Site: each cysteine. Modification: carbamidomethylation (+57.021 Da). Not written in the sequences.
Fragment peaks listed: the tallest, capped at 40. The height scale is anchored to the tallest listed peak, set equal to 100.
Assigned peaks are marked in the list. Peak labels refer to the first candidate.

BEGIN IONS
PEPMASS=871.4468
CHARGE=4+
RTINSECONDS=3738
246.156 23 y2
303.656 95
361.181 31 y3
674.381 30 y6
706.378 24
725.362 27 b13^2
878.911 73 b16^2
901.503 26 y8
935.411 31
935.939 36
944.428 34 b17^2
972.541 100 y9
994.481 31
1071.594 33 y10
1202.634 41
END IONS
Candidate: AHTGLLDHVQVDYYGSMVPISQVANLTLVDAR, strong, 90%
Mods: none | Mass error: -2.4 ppm | Matched intensity: 59% | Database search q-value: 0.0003 | Observed mass: 3481.758 Da

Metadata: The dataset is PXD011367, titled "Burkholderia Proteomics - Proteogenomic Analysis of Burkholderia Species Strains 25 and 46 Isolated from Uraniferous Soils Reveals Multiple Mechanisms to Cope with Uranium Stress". Source species: Burkholderia sp. H5.7(2011). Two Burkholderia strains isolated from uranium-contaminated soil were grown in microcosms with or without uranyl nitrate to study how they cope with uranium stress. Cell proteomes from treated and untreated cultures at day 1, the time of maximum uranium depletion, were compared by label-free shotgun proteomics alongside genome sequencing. Cleavage enzyme: trypsin. Data acquired on Q Exactive.